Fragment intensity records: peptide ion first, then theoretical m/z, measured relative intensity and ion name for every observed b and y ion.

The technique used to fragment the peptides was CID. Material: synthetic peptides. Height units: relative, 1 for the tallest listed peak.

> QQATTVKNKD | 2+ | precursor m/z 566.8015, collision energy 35
"876.48","0.500" [y8] "704.39","0.250" [y6] "504.28","0.250" [y4] "500.28","1.000" [b9²⁺] "376.18","0.250" [y3]

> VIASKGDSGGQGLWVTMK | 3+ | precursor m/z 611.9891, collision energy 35
"1057.53","0.010" [b12] "867.95","0.040" [y17²⁺] "844.43","0.020" [b17²⁺] "834.45","0.090" [y7] "815.43","0.010" [b9] "811.40","1.000" [y16²⁺] "778.91","0.030" [b16²⁺] "777.43","0.060" [y6] "775.89","0.050" [y15²⁺] "758.40","0.040" [b8]
"732.37","0.010" [y14²⁺] "728.38","0.020" [b15²⁺] "678.85","0.040" [b14²⁺] "671.37","0.010" [b7] "668.32","0.010" [y13²⁺] "664.35","0.130" [y5] "585.81","0.090" [b13²⁺] "582.30","0.010" [y11²⁺] "538.78","0.010" [y10²⁺] "529.27","0.040" [b12²⁺]
"510.27","0.020" [y9²⁺] "500.76","0.060" [b11²⁺] "499.32","0.020" [b5] "481.76","0.020" [y8²⁺] "478.27","0.050" [y4] "379.71","0.010" [b8²⁺] "379.20","0.030" [y3] "284.20","0.020" [b3] "213.16","0.060" [b2]

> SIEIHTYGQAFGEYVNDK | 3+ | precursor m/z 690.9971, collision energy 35
"1247.61","0.056" [b11] "1170.54","0.028" [y10] "1100.54","0.389" [b10] "1042.48","0.167" [y9] "1029.50","0.139" [b9] "992.48","0.111" [y17²⁺] "971.45","0.528" [y8] "962.94","0.194" [b17²⁺] "935.93","0.750" [y16²⁺] "905.43","0.222" [b16²⁺]
"901.44","0.056" [b8] "871.41","0.111" [y15²⁺] "848.40","0.222" [b15²⁺] "844.42","0.139" [b7] "824.38","1.000" [y7] "814.87","0.111" [y14²⁺] "798.87","0.250" [b14²⁺] "767.36","0.194" [y6] "746.34","0.056" [y13²⁺] "717.34","0.194" [b13²⁺]
"681.36","0.417" [b6] "652.82","0.500" [b12²⁺] "638.31","0.722" [y5] "624.31","0.583" [b11²⁺] "614.29","0.139" [y11²⁺] "585.77","0.167" [y10²⁺] "580.31","0.167" [b5] "550.77","0.444" [b10²⁺] "521.75","0.250" [y9²⁺] "515.25","0.167" [b9²⁺]
"486.23","0.250" [y8²⁺] "475.25","0.306" [y4] "451.22","0.056" [b8²⁺] "443.25","0.111" [b4] "422.71","0.056" [b7²⁺] "412.69","0.056" [y7²⁺] "384.18","0.083" [y6²⁺] "376.18","0.278" [y3] "330.17","0.083" [b3] "262.14","0.083" [y2]

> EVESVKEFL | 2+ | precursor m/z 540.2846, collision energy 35
"948.47","0.582" [b8] "851.45","0.884" [y7] "801.40","0.233" [b7] "722.41","1.000" [y6] "635.38","0.488" [y5] "544.26","0.023" [b5] "536.31","0.140" [y4] "475.76","0.256" [y8²⁺] "474.74","0.907" [b8²⁺] "445.19","0.070" [b4]
"426.23","0.395" [y7²⁺] "408.21","0.349" [y3] "401.20","0.047" [b7²⁺] "358.16","0.163" [b3] "336.68","0.070" [b6²⁺] "279.17","0.558" [y2] "229.12","0.302" [b2]

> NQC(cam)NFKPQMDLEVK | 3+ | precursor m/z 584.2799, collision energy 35
"959.49","0.510" [y8] "862.43","0.050" [y7] "818.89","0.070" [y13²⁺] "802.86","0.030" [b13²⁺] "792.35","0.120" [b6] "754.87","0.060" [y12²⁺] "753.33","0.160" [b12²⁺] "734.38","0.210" [y6] "688.81","0.020" [b11²⁺] "674.85","0.070" [y11²⁺]
"664.25","0.020" [b5] "632.27","0.030" [b10²⁺] "617.83","0.010" [y10²⁺] "603.33","0.110" [y5] "574.75","0.020" [b9²⁺] "544.29","0.010" [y9²⁺] "517.18","0.010" [b4] "509.23","0.060" [b8²⁺] "488.31","0.080" [y4] "480.25","1.000" [y8²⁺]
"445.20","0.020" [b7²⁺] "403.14","0.010" [b3] "396.68","0.110" [b6²⁺] "375.22","0.020" [y3] "367.69","0.020" [y6²⁺] "246.18","0.130" [y2] "244.66","0.030" [y4²⁺] "243.11","0.070" [b2]

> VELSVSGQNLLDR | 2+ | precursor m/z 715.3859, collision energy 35
"1255.65","0.060" [b12] "1201.65","0.130" [y11] "1140.63","0.070" [b11] "1088.57","0.370" [y10] "1027.54","0.090" [b10] "1001.54","0.250" [y9] "914.46","0.030" [b9] "902.47","1.000" [y8] "815.44","0.550" [y7] "800.41","0.040" [b8]
"758.42","0.110" [y6] "672.36","0.010" [b7] "665.85","0.030" [y12²⁺] "630.36","0.180" [y5] "615.33","0.050" [b6] "601.33","0.520" [y11²⁺] "544.79","0.020" [y10²⁺] "528.30","0.120" [b5] "516.31","0.090" [y4] "501.27","0.040" [y9²⁺]
"429.23","0.070" [b4] "403.23","0.140" [y3] "342.20","0.080" [b3] "290.15","0.090" [y2] "229.12","0.090" [b2]

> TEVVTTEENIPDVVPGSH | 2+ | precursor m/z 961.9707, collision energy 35
"1593.78","0.010" [y15] "1526.76","0.340" [b14] "1494.71","0.050" [y14] "1427.69","0.140" [b13] "1393.66","0.040" [y13] "1292.61","0.040" [y12] "1213.59","0.010" [b11] "1163.57","0.080" [y11] "1116.54","0.610" [b10] "1034.53","0.070" [y10]
"1003.46","0.040" [b9] "920.48","0.070" [y9] "889.41","0.030" [b8] "807.40","1.000" [y8] "797.39","0.020" [y15²⁺] "760.37","0.020" [b7] "710.35","0.020" [y7] "595.32","0.030" [y6] "496.25","0.190" [y5] "429.23","0.020" [b4]
"397.18","0.450" [y4] "330.17","0.010" [b3]

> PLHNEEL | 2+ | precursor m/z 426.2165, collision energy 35
"720.33","0.360" [b6] "641.29","0.010" [y5] "591.29","0.160" [b5] "504.23","0.030" [y4] "462.25","0.040" [b4] "390.19","0.020" [y3] "360.67","1.000" [b6²⁺] "348.20","0.080" [b3] "296.15","0.110" [b5²⁺] "261.14","0.020" [y2]
"231.63","0.020" [b4²⁺] "132.10","0.070" [y1]

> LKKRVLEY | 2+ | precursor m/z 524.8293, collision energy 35
"935.57","0.020" [y7] "867.58","0.070" [b7] "807.47","0.540" [y6] "738.53","0.210" [b6] "679.38","0.100" [y5] "625.45","0.060" [b5] "468.29","0.280" [y7²⁺] "434.29","1.000" [b7²⁺] "424.21","0.030" [y3] "404.24","0.030" [y6²⁺]
"370.28","0.080" [b3] "311.12","0.040" [y2] "242.19","0.090" [b2] "182.08","0.130" [y1]

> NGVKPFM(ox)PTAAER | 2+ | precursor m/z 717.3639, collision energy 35
"1259.61","0.034" [b12] "1163.59","0.136" [y10] "1130.57","0.051" [b11] "1035.49","1.000" [y9] "938.44","0.051" [y8] "791.37","0.034" [y7] "790.39","0.034" [b7] "660.34","0.068" [y12²⁺] "644.34","0.136" [y6] "643.36","0.017" [b6]
"631.83","0.034" [y11²⁺] "582.30","0.339" [y10²⁺] "565.79","0.085" [b11²⁺] "496.29","0.034" [b5] "494.75","0.068" [b9²⁺] "399.24","0.017" [b4] "304.16","0.034" [y2] "271.14","0.169" [b3]

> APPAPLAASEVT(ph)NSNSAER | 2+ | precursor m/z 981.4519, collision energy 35
"1793.81","0.250" [y17] "1787.78","0.090" [b18] "1696.75","0.130" [y16] "1658.74","0.020" [b17] "1625.72","0.520" [y15] "1587.71","0.020" [b16] "1528.66","0.160" [y14] "1500.67","0.040" [b15] "1415.58","0.180" [y13] "1386.63","0.020" [b14]
"1344.54","0.170" [y12] "1299.60","0.040" [b13] "1273.51","0.350" [y11] "1186.47","0.040" [y10] "1185.56","0.010" [b12] "1057.43","0.120" [y9] "1004.54","0.200" [b11] "958.36","0.220" [y8] "945.93","0.730" [y18²⁺] "905.47","0.220" [b10]
"897.41","1.000" [y17²⁺] "848.88","0.600" [y16²⁺] "813.36","0.360" [y15²⁺] "777.35","0.550" [y7] "776.43","0.080" [b9] "764.84","0.380" [y14²⁺] "708.29","0.050" [y13²⁺] "689.40","0.420" [b8] "672.78","0.030" [y12²⁺] "663.31","0.200" [y6]
"637.26","0.020" [y11²⁺] "618.36","0.280" [b7] "593.74","0.020" [y10²⁺] "576.27","0.110" [y5] "547.32","0.120" [b6] "529.22","0.060" [y9²⁺] "462.23","0.110" [y4] "434.24","0.030" [b5] "375.20","0.050" [y3] "337.19","0.260" [b4]
"304.16","0.020" [y2]